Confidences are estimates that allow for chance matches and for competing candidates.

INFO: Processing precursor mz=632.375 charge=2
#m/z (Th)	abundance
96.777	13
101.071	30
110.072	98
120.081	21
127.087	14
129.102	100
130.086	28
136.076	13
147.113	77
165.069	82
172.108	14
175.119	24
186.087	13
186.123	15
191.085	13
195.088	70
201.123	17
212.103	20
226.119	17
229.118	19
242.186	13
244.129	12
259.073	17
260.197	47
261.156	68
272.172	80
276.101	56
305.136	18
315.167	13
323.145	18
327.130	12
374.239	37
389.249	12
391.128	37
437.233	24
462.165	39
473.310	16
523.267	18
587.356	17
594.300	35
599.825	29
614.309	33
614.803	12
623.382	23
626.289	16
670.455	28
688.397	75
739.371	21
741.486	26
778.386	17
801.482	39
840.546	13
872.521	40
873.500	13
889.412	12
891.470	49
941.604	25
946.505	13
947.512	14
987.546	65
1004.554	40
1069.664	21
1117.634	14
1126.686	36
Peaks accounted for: 147.11 -> y1 +K, 260.20 -> y2 +L, 670.46 -> y6, 741.49 -> y7 +A, 941.60 -> y9 +TV, 1069.66 -> y10 +Q, 1126.69 -> y11 +G, 195.09 -> b2 +HG, 323.15 -> b3 +Q, 523.27 -> b5 +TV, 594.30 -> b6 +A, 778.39 -> b8 +PS, 891.47 -> b9 +L, 1004.55 -> b10 +I, 1117.63 -> b11 +L, 129.10 -> y1-H2O, 130.09 -> y1-NH3, 242.19 -> y2-H2O, 305.14 -> b3-H2O, 437.23 -> b9-H2O++, 101.07 -> imm. Q, 110.07 -> imm. H
Best hit: HGQTVAPSLILK
Confidence in the match: 99%
Modifications: none | Calculated mass: 1262.7347 Da | Matched intensity: 42% | Bond coverage: 9 of 11 | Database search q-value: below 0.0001 | Residues the ladder does not order: T4-V5, P7-S8

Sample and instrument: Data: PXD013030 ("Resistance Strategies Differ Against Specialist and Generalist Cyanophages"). The sample: organism: Synechococcus; treatment: cyanophage infection. Cleaved with trypsin. The peptide ions were fragmented by HCD; the mass spectrometer was Q Exactive.